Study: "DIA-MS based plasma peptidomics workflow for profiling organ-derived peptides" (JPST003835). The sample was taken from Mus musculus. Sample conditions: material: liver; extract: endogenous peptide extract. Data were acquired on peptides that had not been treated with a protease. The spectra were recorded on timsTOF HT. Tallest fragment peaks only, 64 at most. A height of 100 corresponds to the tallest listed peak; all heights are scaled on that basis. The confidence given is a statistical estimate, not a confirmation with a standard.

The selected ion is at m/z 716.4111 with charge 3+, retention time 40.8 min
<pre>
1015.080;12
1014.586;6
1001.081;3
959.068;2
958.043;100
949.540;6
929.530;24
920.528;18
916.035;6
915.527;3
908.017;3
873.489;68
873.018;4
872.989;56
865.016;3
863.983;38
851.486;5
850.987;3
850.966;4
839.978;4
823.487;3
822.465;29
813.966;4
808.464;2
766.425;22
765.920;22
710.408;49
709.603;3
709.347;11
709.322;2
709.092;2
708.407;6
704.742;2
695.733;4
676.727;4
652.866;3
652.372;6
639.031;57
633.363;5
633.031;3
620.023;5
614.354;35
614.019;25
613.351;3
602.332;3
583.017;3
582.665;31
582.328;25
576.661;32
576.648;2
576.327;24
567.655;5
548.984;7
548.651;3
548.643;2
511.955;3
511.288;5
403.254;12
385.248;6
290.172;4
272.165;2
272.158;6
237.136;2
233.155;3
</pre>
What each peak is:
290.172  y3
403.254  y4
237.136  b2
602.332  b11++
708.407  b13++
765.920  b14++
822.465  b15++
872.989  b16++
929.530  b17++
958.043  b18++
1014.586  b19++
272.158  y3-H2O
385.248  y4-H2O
839.978  y16-NH3++
813.966  b15-NH3++
863.983  b16-H2O++
920.528  b17-H2O++
949.540  b18-NH3++
710.408  precursor-H2O+++
766.425  b14++ isotope
873.489  b16++ isotope
1015.080  b19++ isotope
Top hit: VHSKPAREQLGVLDITIGLT
Confidence in the match: 90%
Calculated monoisotopic mass: 2146.2110 Da; Precursor mass error: +0.2 ppm; Share of listed intensity explained: 58%; Bond coverage: 9 of 19; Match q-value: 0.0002; Protein match: Cytochrome c oxidase subunit 8A, mitochondrial (Cox8a, Q64445); Protein positions: 26-45; Taxon: Mus musculus; Order not shown by the fragments: V1-H2, S3-G11, V12-L13